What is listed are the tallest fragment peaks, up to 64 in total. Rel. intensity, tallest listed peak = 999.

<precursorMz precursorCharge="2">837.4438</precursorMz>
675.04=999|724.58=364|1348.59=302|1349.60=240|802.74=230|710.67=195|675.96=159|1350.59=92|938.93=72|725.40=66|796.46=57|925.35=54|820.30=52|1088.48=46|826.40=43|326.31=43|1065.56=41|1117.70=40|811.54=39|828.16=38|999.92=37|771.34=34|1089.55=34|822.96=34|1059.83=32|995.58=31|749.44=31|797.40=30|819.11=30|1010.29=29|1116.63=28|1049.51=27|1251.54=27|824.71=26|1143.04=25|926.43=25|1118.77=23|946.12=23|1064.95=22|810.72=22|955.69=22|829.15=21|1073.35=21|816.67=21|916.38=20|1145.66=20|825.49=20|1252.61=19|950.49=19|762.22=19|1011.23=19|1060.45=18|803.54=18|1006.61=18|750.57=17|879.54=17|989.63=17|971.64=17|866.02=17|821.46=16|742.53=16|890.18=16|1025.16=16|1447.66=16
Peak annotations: 796.46 y6, 925.35 y7, 1088.48 y8, 1348.59 y10, 675.04 y10++, 724.58 y11++, 326.31 b3, 749.44 b6, 750.57 b6 isotope, 797.40 y6 isotope, 926.43 y7 isotope, 1089.55 y8 isotope, 1349.60 y10 isotope
Plausible peptides: {"LIVPYYEPYIFEK": "99%"}
Modifications: none
Calculated mass: 1672.8752 Da
Mass error: -1.3 ppm
Share of listed intensity explained: 54%
Bonds covered: 5 of 12
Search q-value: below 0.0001
Precursor neutral mass: 1672.873 Da
Order taken from the database: P4-Y5, P8-K13

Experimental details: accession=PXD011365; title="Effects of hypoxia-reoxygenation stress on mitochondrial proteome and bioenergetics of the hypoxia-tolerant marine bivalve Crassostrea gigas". Species: Magallana gigas. Sample conditions: material: gill mitochondria; extract: phosphoprotein-enriched mitochondrial proteins. Proteins were digested with trypsin. Fragment masses are of low resolution, good to about 0.5 m/z.